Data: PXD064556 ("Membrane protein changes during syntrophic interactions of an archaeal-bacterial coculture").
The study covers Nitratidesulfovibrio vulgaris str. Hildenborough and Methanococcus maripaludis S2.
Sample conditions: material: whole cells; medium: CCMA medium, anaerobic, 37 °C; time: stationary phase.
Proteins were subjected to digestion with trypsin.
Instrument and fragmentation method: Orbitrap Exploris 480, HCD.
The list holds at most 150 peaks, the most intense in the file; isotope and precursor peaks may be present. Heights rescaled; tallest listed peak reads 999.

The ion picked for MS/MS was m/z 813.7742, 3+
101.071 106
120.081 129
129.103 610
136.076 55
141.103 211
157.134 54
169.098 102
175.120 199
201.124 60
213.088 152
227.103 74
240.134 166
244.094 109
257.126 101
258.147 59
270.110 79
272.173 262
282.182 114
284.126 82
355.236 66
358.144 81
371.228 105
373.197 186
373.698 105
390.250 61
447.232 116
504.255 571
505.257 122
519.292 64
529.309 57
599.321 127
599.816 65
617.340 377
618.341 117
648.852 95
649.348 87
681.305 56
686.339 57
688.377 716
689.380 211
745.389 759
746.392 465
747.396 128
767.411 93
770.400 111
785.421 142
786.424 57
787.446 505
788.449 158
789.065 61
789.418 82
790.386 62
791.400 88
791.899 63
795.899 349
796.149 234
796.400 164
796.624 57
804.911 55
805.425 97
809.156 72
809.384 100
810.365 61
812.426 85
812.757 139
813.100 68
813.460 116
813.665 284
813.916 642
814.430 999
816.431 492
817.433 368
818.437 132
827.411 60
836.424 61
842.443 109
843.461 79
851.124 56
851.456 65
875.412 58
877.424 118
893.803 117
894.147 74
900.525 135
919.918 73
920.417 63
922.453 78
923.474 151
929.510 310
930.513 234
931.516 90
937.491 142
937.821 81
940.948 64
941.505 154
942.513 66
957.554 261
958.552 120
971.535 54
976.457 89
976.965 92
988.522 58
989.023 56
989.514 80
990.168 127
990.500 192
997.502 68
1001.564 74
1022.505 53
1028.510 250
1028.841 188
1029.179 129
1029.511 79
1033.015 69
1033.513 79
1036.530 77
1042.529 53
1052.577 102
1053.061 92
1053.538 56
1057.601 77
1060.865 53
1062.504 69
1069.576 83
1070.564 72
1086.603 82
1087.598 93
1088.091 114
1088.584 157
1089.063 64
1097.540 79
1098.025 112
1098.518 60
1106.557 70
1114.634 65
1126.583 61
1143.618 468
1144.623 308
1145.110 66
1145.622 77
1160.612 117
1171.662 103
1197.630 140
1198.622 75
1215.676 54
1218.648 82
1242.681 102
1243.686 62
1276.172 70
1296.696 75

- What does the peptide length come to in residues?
  The peptide has 27 residues.

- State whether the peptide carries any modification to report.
  No modifications to list.

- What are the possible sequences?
  ISVAGGGSGVGVQQVGEGLVAIGNTGR
Confidence in the match: 99%

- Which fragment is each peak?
  y1 (175.12) | y4 (447.23) | y5 (504.26) | y6 (617.34) | y7 (688.38) | y8 (787.45) | y9 (900.53) | y10 (957.55) | y11 (1086.60) | y12 (1143.62) | y13 (1242.68) | y24^2 (1070.56) | b2 (201.12) | b4 (371.23) | b10 (785.42) | b11 (842.44) | b12 (941.51) | b13 (1069.58) | b14 (1197.63) | b15 (1296.70) | y6-18 (599.32) | y12-17 (1126.58) | b3-18 (282.18) | b10-18 (767.41) | int SVA-18 (240.13) | int GEG (244.09) | int SVA (258.15) | imm Q (101.07) | y5 iso1 (505.26) | y6 iso1 (618.34) | y7 iso1 (689.38) | b10 iso1 (786.42) | y8 iso1 (788.45) | b12 iso1 (942.51) | y10 iso1 (958.55) | y11 iso1 (1087.60) | y12 iso1 (1144.62) | y12 iso2 (1145.62) | y13 iso1 (1243.69)
Further peaks fit a co-eluting peptide: APDGTMQDFLAGENRYALLEKIAPEESKR [z=4] - b2 (169.10) | b3 (284.13) | y3 (390.25) | y4 (519.29) | y6 (745.39) | y8 (929.51) | y9 (1057.60)